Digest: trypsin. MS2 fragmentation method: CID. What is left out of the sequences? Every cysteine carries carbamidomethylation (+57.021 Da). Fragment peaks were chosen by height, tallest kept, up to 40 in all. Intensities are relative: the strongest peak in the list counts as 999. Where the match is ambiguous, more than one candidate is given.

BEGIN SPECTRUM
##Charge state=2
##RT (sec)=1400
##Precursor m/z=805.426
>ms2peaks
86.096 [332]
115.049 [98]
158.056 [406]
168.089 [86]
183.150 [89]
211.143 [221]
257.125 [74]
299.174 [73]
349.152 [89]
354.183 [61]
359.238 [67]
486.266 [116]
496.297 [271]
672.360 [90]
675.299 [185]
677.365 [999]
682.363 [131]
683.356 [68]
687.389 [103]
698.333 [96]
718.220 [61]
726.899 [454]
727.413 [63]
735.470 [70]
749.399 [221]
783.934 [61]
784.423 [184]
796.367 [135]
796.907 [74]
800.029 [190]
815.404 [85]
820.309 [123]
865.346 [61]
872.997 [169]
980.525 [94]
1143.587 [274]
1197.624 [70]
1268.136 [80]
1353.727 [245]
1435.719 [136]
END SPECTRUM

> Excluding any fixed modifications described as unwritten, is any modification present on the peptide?
Yes: carbamylation on the N-terminus.

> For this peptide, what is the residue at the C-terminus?
Arginine, R.

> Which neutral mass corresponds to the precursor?
1608.837 Da, i.e. (m/z − 1.00728) × 2.

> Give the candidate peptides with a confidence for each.
[Carbamyl]-NVPLYNAIGEHALR (0.90)

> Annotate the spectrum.
m/z 677.365: y(12)^2
m/z 726.899: y(13)^2
m/z 158.056: b(1)
m/z 86.096: imm. L/I
m/z 1143.587: y(10)
m/z 496.297: y(4)
m/z 1353.727: y(12)
m/z 211.143: internal PL
m/z 1435.719: b(13)
m/z 682.363: y(6)
m/z 980.525: y(9)
m/z 183.150: internal PL-CO
m/z 349.152: internal YNA
m/z 815.404: b(7)
m/z 796.907: precursor-NH3^2
m/z 257.125: b(2)
m/z 359.238: y(3)

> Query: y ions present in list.
y3, y4, y6, y9, y10, y12 and y13.

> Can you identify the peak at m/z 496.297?
Assignment for m/z 496.297: y(4), i.e. the last 4 residues (HALR), charge 1+.

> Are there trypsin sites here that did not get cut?
No missed sites.